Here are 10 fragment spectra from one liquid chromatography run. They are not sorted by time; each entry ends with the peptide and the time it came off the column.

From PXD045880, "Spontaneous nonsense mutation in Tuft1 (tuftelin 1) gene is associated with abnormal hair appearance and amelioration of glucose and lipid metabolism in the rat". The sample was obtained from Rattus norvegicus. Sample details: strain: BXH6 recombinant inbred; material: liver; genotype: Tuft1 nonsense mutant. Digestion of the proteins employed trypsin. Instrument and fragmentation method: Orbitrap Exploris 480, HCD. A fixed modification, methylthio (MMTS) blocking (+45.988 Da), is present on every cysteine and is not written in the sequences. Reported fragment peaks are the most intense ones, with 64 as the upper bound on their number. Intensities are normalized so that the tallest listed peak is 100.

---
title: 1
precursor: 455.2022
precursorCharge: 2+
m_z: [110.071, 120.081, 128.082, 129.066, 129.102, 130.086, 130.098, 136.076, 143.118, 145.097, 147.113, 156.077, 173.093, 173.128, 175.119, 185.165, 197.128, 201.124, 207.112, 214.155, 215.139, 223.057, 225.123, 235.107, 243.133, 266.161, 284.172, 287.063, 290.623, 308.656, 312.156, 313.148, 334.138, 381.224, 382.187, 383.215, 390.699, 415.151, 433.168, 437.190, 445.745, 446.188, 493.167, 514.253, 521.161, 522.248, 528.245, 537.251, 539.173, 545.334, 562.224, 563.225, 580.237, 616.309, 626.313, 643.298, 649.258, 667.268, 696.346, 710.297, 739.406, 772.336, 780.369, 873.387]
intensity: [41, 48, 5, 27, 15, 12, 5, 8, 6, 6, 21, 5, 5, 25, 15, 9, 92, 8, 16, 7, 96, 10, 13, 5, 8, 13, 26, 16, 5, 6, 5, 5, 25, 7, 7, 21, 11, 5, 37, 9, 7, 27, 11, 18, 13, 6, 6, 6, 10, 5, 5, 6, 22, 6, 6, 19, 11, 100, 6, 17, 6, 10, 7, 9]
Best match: EISFCHK [very high, 99%]
Ion assignments:
* 147.113 = y1
* 284.172 = y2
* 433.168 = y3
* 580.237 = y4
* 290.623 = y4^2+
* 667.268 = y5
* 334.138 = y5^2+
* 243.133 = b2
* 129.102 = y1-18
* 130.086 = y1-17
* 266.161 = y2-18
* 562.224 = y4-18
* 649.258 = y5-18
* 225.123 = b2-18
* 312.156 = b3-18
* 215.139 = a2
* 173.128 = int(IS-28)
* 201.124 = int(IS)
* 207.112 = int(SF-28)
* 235.107 = int(SF)
* 287.063 = int(CH)
* 521.161 = int(SFCH)
* 110.071 = immonium H
* 120.081 = immonium F
Probable co-eluting peptide: QLTCTEEMAHR/3 at m/z 455.53, with y1 175.119, y3 383.215, y4 514.253, y5 643.298, y6 772.336, y7 873.387
Recorded at 41.1 min

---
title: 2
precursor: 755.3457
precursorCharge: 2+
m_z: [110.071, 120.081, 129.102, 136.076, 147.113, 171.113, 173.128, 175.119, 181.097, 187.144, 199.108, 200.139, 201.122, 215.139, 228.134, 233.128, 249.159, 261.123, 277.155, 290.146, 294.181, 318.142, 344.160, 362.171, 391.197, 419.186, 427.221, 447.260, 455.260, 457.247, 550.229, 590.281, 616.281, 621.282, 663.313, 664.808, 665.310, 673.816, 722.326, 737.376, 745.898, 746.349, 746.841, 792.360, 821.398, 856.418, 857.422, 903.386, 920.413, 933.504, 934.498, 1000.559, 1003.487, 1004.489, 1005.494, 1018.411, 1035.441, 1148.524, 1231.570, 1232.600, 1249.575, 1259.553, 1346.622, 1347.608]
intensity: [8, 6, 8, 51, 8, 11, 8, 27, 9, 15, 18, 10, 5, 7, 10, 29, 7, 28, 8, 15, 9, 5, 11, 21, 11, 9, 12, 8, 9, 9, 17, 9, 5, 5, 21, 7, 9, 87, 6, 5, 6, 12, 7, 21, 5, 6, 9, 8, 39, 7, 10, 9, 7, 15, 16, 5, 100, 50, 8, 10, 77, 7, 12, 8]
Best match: YPTIDQELMEDR [very high, 99%]
Ion assignments:
* 175.119 = y1
* 290.146 = y2
* 419.186 = y3
* 550.229 = y4
* 663.313 = y5
* 792.360 = y6
* 920.413 = y7
* 1035.441 = y8
* 1148.524 = y9
* 1249.575 = y10
* 1346.622 = y11
* 673.816 = y11^2+
* 261.123 = b2
* 362.171 = b3
* 590.281 = b5
* 903.386 = y7-17
* 1018.411 = y8-17
* 1231.570 = y10-18
* 616.281 = y10-18^2+
* 664.808 = y11-18^2+
* 344.160 = b3-18
* 457.247 = b4-18
* 233.128 = a2
* 746.349 = parent-18^2+
* 746.841 = parent-17^2+
* 171.113 = int(PT-28)
* 181.097 = int(PT-18)
* 187.144 = int(TI-28)
* 199.108 = int(PT)
* 215.139 = int(TI)
* 427.221 = int(PTID)
* 136.076 = immonium Y
* 665.310 = y11-18^2+ isotope
Recorded at 74.0 min

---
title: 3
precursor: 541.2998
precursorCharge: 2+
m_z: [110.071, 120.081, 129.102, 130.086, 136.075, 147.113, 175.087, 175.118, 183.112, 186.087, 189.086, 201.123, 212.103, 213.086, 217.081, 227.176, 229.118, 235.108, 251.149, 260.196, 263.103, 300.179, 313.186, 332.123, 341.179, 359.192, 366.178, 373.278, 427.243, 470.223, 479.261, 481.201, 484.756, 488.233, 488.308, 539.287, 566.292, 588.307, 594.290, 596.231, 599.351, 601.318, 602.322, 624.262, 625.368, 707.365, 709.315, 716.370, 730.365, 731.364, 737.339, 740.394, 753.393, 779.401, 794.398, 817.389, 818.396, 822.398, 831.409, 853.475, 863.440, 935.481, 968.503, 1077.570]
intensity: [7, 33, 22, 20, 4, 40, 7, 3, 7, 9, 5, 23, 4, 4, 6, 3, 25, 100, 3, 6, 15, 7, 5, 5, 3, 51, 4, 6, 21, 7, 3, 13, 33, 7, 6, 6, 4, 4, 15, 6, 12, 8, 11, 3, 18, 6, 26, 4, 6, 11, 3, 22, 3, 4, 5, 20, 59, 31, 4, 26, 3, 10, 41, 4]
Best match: IDLDHDLIK [very high, 99%]
Ion assignments:
* 147.113 = y1
* 260.196 = y2
* 373.278 = y3
* 488.308 = y4
* 625.368 = y5
* 313.186 = y5^2+
* 740.394 = y6
* 853.475 = y7
* 427.243 = y7^2+
* 968.503 = y8
* 484.756 = y8^2+
* 229.118 = b2
* 594.290 = b5
* 709.315 = b6
* 822.398 = b7
* 935.481 = b8
* 129.102 = y1-18
* 130.086 = y1-17
* 201.123 = a2
* 566.292 = a5
* 794.398 = a7
* 227.176 = int(LI)
* 366.178 = int(LDH)
* 479.261 = int(HDLI)
* 481.201 = int(DLDH)
* 110.071 = immonium H
Recorded at 57.5 min

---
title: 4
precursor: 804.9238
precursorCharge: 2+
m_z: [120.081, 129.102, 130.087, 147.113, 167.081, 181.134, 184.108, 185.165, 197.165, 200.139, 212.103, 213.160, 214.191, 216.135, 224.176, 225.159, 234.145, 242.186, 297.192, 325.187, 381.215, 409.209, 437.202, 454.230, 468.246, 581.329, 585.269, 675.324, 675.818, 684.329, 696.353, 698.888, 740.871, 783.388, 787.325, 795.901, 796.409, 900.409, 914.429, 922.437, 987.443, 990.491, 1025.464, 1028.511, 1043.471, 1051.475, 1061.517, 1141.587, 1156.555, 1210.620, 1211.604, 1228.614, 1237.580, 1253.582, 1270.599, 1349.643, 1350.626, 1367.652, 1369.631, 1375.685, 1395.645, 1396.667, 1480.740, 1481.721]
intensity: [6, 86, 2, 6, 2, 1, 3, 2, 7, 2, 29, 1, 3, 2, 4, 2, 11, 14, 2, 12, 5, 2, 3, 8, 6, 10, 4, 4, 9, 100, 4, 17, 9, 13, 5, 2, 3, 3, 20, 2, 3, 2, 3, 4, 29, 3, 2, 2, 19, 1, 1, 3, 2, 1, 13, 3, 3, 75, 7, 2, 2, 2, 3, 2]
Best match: KIPNIEMSDLSFSK [very high, 99%]
Ion assignments:
* 147.113 = y1
* 234.145 = y2
* 381.215 = y3
* 468.246 = y4
* 581.329 = y5
* 696.353 = y6
* 783.388 = y7
* 914.429 = y8
* 1043.471 = y9
* 1156.555 = y10
* 1270.599 = y11
* 1367.652 = y12
* 684.329 = y12^2+
* 1480.740 = y13
* 740.871 = y13^2+
* 242.186 = b2
* 1028.511 = b9
* 1141.587 = b10
* 1228.614 = b11
* 1375.685 = b12
* 129.102 = y1-18
* 130.087 = y1-17
* 216.135 = y2-18
* 1025.464 = y9-18
* 1253.582 = y11-17
* 1349.643 = y12-18
* 1350.626 = y12-17
* 675.324 = y12-18^2+
* 675.818 = y12-17^2+
* 224.176 = b2-18
* 225.159 = b2-17
* 1210.620 = b11-18
* 1211.604 = b11-17
* 214.191 = a2
* 796.409 = parent-17^2+
* 184.108 = int(PN-28)
* 212.103 = int(PN)
* 325.187 = int(IPN)
* 454.230 = int(PNIE)
* 585.269 = int(PNIEM)
* 120.081 = immonium F
Recorded at 75.4 min

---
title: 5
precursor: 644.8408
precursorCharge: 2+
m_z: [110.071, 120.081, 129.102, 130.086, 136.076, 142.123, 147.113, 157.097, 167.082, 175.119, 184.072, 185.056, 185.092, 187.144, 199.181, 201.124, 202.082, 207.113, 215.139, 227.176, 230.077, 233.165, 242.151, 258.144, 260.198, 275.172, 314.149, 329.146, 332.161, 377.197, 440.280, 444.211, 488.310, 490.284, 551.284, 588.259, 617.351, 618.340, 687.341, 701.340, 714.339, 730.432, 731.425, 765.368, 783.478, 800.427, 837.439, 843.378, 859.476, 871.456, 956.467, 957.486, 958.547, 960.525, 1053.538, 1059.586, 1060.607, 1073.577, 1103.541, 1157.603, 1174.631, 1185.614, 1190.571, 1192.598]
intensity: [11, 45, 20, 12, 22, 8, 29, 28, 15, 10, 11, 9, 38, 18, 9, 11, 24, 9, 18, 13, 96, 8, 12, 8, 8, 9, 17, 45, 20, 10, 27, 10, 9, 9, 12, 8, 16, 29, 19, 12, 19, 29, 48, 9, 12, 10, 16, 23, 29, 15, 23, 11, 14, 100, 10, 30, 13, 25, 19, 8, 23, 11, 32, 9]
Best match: NDVTELEDLIK [very high, 99%]
Ion assignments:
* 147.113 = y1
* 260.198 = y2
* 488.310 = y4
* 617.351 = y5
* 730.432 = y6
* 859.476 = y7
* 960.525 = y8
* 1059.586 = y9
* 1174.631 = y10
* 230.077 = b2
* 329.146 = b3
* 129.102 = y1-18
* 130.086 = y1-17
* 1157.603 = y10-17
* 202.082 = a2
Recorded at 95.7 min

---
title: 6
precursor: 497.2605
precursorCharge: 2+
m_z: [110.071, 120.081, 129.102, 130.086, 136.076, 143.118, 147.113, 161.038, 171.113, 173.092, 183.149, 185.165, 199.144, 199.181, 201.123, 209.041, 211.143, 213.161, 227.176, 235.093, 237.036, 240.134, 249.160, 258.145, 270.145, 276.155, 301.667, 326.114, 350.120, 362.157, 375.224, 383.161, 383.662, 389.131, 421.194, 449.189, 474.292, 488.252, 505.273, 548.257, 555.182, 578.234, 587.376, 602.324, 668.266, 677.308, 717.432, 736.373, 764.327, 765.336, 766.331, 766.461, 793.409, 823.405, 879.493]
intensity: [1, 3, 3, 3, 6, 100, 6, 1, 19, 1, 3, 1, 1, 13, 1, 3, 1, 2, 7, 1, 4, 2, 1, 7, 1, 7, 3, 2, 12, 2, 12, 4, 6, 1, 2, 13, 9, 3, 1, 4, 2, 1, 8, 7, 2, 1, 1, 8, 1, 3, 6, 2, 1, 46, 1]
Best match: GISCIVVEK [very high, 99%]
Ion assignments:
* 147.113 = y1
* 276.155 = y2
* 375.224 = y3
* 474.292 = y4
* 587.376 = y5
* 736.373 = y6
* 823.405 = y7
* 171.113 = b2
* 258.145 = b3
* 129.102 = y1-18
* 130.086 = y1-17
* 240.134 = b3-18
* 389.131 = b4-18
* 143.118 = a2
* 488.252 = parent-18^2+
* 185.165 = int(IV-28)
* 199.144 = int(VV)
* 201.123 = int(IS)
* 209.041 = int(SC-28)
* 213.161 = int(IV)
* 237.036 = int(SC)
* 350.120 = int(ISC)
* 362.157 = int(CIV)
* 449.189 = int(SCIV)
Recorded at 68.8 min

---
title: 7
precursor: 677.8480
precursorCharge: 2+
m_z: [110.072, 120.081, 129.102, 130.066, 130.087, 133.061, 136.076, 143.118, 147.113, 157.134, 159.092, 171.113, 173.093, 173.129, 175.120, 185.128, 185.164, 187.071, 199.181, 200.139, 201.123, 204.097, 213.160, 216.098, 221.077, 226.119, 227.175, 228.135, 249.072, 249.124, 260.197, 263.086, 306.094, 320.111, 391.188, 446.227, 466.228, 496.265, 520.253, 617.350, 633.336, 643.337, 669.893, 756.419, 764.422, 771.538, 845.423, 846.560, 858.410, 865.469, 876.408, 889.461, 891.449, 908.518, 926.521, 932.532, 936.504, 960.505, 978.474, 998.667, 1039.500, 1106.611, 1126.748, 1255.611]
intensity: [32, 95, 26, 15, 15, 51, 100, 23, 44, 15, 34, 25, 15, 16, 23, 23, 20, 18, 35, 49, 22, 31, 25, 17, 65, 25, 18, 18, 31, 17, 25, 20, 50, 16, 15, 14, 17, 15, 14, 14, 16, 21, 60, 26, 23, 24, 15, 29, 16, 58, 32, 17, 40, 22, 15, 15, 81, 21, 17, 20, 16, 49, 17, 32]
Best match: VCGLATFEIDLK [high, 90%]
Ion assignments:
* 147.113 = y1
* 260.197 = y2
* 617.350 = y5
* 764.422 = y6
* 865.469 = y7
* 936.504 = y8
* 1106.611 = y10
* 1255.611 = y11
* 249.072 = b2
* 306.094 = b3
* 129.102 = y1-18
* 130.087 = y1-17
* 221.077 = a2
* 320.111 = int(CGL)
* 120.081 = immonium F
Recorded at 111.1 min

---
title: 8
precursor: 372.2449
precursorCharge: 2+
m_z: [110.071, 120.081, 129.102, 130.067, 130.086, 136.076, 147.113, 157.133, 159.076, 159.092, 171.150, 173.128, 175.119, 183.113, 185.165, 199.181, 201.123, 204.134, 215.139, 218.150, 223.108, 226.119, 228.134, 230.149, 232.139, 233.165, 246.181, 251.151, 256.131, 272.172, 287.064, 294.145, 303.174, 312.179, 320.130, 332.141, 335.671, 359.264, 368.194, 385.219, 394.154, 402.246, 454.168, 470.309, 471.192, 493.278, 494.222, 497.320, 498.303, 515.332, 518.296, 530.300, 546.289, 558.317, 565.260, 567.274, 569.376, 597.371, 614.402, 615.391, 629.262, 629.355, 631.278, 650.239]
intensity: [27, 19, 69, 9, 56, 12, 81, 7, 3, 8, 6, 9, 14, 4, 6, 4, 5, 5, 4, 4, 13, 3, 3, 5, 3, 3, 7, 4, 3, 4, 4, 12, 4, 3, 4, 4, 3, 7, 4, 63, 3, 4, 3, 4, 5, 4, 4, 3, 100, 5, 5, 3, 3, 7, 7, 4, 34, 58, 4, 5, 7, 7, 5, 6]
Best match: KGAQIVK [high, 85%]; alternatively something unlisted [very low, 15%]
Ion assignments:
* 147.113 = y1
* 246.181 = y2
* 359.264 = y3
* 385.219 = b4
* 498.303 = b5
* 597.371 = b6
* 129.102 = y1-18
* 130.086 = y1-17
* 368.194 = b4-17
* 470.309 = a5
* 569.376 = a6
Recorded at 27.5 min

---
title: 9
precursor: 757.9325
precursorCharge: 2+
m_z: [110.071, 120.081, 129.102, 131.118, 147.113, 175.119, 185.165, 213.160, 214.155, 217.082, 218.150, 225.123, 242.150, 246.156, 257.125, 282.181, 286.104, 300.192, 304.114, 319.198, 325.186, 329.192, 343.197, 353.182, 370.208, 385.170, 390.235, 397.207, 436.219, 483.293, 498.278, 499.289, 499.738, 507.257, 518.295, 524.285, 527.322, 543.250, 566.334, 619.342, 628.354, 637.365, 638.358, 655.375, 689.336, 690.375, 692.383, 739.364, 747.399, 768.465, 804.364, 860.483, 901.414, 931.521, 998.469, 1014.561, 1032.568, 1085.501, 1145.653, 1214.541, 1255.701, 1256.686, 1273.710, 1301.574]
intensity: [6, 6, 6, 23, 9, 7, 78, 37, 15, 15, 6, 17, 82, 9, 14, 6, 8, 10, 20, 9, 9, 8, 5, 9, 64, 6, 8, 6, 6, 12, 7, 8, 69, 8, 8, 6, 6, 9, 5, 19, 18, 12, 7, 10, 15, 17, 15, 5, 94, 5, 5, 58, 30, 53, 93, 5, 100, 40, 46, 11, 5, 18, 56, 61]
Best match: IQQLTALGATQATAK [very high, 99%]
Ion assignments:
* 147.113 = y1
* 218.150 = y2
* 319.198 = y3
* 390.235 = y4
* 518.295 = y5
* 619.342 = y6
* 690.375 = y7
* 747.399 = y8
* 860.483 = y9
* 931.521 = y10
* 1032.568 = y11
* 1145.653 = y12
* 1273.710 = y13
* 637.365 = y13^2+
* 242.150 = b2
* 370.208 = b3
* 483.293 = b4
* 655.375 = b6
* 768.465 = b7
* 129.102 = y1-18
* 1014.561 = y11-18
* 1255.701 = y13-18
* 1256.686 = y13-17
* 628.354 = y13-18^2+
* 692.383 = y14-18^2+
* 225.123 = b2-17
* 353.182 = b3-17
* 566.334 = b5-18
* 214.155 = a2
* 257.125 = int(QQ)
* 325.186 = int(QLT-18)
* 343.197 = int(QLT)
Probable co-eluting peptide: VISESPPDQWEAR/2 at m/z 757.37, with y1 175.119, b2 213.160, y2 246.156, b3 300.192, y5 689.336, y6 804.364, y7 901.414, y8 998.469, y9 1085.501, y10 1214.541, y11 1301.574
Recorded at 54.6 min

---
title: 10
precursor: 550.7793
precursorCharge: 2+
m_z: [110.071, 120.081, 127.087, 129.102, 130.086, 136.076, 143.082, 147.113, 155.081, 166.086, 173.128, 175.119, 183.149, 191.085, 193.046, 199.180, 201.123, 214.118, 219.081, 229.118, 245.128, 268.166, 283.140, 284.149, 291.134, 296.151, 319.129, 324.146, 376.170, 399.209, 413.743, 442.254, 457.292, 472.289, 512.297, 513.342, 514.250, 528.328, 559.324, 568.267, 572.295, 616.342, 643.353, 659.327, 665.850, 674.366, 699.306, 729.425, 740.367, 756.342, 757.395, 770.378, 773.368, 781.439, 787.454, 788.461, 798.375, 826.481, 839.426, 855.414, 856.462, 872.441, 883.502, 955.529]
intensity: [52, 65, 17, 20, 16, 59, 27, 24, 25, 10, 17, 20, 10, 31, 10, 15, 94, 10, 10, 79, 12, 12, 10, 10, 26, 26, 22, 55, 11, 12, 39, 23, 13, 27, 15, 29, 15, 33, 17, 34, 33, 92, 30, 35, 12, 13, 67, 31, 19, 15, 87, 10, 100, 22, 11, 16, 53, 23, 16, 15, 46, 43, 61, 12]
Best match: DLVNSPNWR [very high, 99%]
Ion assignments:
* 175.119 = y1
* 572.295 = y4
* 659.327 = y5
* 773.368 = y6
* 872.441 = y7
* 229.118 = b2
* 756.342 = y6-17
* 855.414 = y7-17
* 201.123 = a2
Recorded at 59.4 min